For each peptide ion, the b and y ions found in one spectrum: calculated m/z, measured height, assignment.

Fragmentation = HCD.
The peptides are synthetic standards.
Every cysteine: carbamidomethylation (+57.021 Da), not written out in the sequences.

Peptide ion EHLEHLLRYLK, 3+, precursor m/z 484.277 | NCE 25
147.113  14 y(1) | 260.197  1 y(2) | 267.109  24 b(2) | 323.651  4 b(5)++ | 346.726  1 y(5)++
380.193  12 b(3) | 403.268  11 y(6)++ | 471.798  27 y(7)++ | 509.235  2 b(4) | 514.785  3 b(8)++
536.319  33 y(8)++ | 579.361  3 y(4) | 592.861  100 y(9)++ | 596.317  8 b(9)++ | 646.294  7 b(5)
652.859  20 b(10)++ | 661.391  7 y(10)++ | 692.445  16 y(5) | 759.378  1 b(6) | 805.529  7 y(6)
942.588  1 y(7)

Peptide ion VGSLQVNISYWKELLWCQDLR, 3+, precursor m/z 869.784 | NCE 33
157.097  29 b(2) | 175.119  23 y(1) | 244.129  45 b(3) | 288.203  76 y(2) | 357.213  8 b(4)
403.230  8 y(3) | 485.272  15 b(5) | 531.289  14 y(4) | 584.340  3 b(6) | 680.856  9 y(10)++
691.319  54 y(5) | 698.383  3 b(7) | 773.895  5 y(11)++ | 809.435  10 b(14)++ | 811.467  5 b(8)
855.427  5 y(12)++ | 877.398  100 y(6) | 898.943  16 y(13)++ | 955.485  8 y(14)++ | 990.483  67 y(7)
1012.507  26 y(15)++ | 1061.563  3 b(10) | 1062.041  22 y(16)++ | 1103.567  43 y(8) | 1126.070  9 y(17)++
1232.609  57 y(9) | 1254.639  4 y(20)++ | 1360.704  41 y(10) | 1546.783  24 y(11) | 1709.847  12 y(12)
1796.879  16 y(13)

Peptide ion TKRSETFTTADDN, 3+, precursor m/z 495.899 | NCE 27
133.061  78 y(1) | 230.150  1 b(2) | 248.088  21 y(2) | 301.666  1 b(5)++ | 352.190  1 b(6)++
363.115  4 y(3) | 386.251  2 b(3) | 425.725  8 b(7)++ | 434.152  1 y(4) | 473.283  1 b(4)
476.248  23 b(8)++ | 526.772  44 b(9)++ | 535.199  1 y(5) | 562.291  39 b(10)++ | 602.326  5 b(5)
619.804  78 b(11)++ | 677.318  100 b(12)++ | 703.373  4 b(6) | 850.442  9 b(7) | 951.489  6 b(8)
1052.537  1 b(9)

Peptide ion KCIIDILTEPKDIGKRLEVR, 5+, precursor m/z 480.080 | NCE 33
175.119  8 y(1) | 258.154  1 b(4)++ | 274.187  22 y(2) | 286.515  1 y(7)+++ | 289.133  6 b(2)
315.668  2 b(5)++ | 324.210  3 y(8)+++ | 336.711  1 y(5)++ | 400.759  1 y(6)++ | 402.217  32 b(3)
405.251  1 y(10)+++ | 429.269  7 y(7)++ | 437.602  63 y(11)+++ | 480.616  2 y(12)+++ | 485.811  41 y(8)++
514.298  40 y(13)+++ | 515.301  14 b(4) | 516.314  5 y(4) | 543.325  18 y(9)++ | 551.993  56 y(14)+++
589.688  9 y(15)+++ | 607.372  12 y(10)++ | 628.030  11 y(16)+++ | 630.328  42 b(5) | 655.899  100 y(11)++
713.884  1 b(12)++ | 720.420  17 y(12)++ | 743.412  13 b(6) | 770.944  26 y(13)++ | 827.486  7 y(14)++
856.496  1 b(7) | 970.616  1 y(8)

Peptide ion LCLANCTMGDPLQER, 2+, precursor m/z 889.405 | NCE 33
175.119  11 y(1) | 274.122  47 b(2) | 304.162  6 y(2) | 387.206  16 b(3) | 432.220  5 y(3)
458.243  2 b(4) | 545.304  2 y(4) | 572.286  3 b(5) | 642.357  100 y(5) | 757.384  5 y(6)
814.405  18 y(7) | 945.446  15 y(8) | 1046.494  16 y(9) | 1206.524  13 y(10) | 1320.567  15 y(11)
1391.604  14 y(12) | 1504.688  5 y(13)

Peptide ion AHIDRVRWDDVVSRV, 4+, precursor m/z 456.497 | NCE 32
118.086  2 y(1) | 209.103  33 b(2) | 230.648  3 y(4)++ | 274.187  1 y(2) | 297.161  2 b(5)++
322.187  2 b(3) | 361.219  52 y(3) | 377.868  1 y(9)+++ | 383.869  12 b(9)+++ | 422.211  42 b(10)+++
424.746  1 b(7)++ | 437.214  3 b(4) | 455.234  2 b(11)+++ | 460.288  49 y(4) | 462.925  12 y(11)+++
501.267  9 y(12)+++ | 538.962  100 y(13)+++ | 559.356  18 y(5) | 566.299  2 y(9)++ | 575.299  8 b(9)++
584.648  45 y(14)+++ | 615.833  3 y(10)++ | 632.813  61 b(10)++ | 674.383  12 y(6) | 682.347  12 b(11)++
731.881  1 b(12)++ | 789.410  1 y(7) | 975.489  1 y(8)

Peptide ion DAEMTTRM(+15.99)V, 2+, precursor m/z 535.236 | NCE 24
118.086  2 y(1) | 187.071  55 b(2) | 265.122  14 y(2) | 312.163  3 y(5)++ | 316.114  82 b(3)
377.683  5 y(6)++ | 403.179  5 b(7)++ | 421.223  13 y(3) | 442.204  15 y(7)++ | 447.154  13 b(4)
476.697  11 b(8)++ | 477.723  2 y(8)++ | 522.270  38 y(4) | 548.202  9 b(5) | 623.318  100 y(5)
754.359  95 y(6) | 805.351  17 b(7) | 883.401  36 y(7) | 952.386  5 b(8)

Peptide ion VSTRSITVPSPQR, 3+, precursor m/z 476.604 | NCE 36
175.119  54 y(1) | 200.619  6 y(3)++ | 292.661  10 y(5)++ | 303.178  8 y(2) | 400.230  44 y(3)
487.262  25 y(4) | 531.289  10 b(5) | 584.315  100 y(5) | 644.373  7 b(6) | 664.868  7 y(12)++
745.420  31 b(7) | 844.489  8 b(8)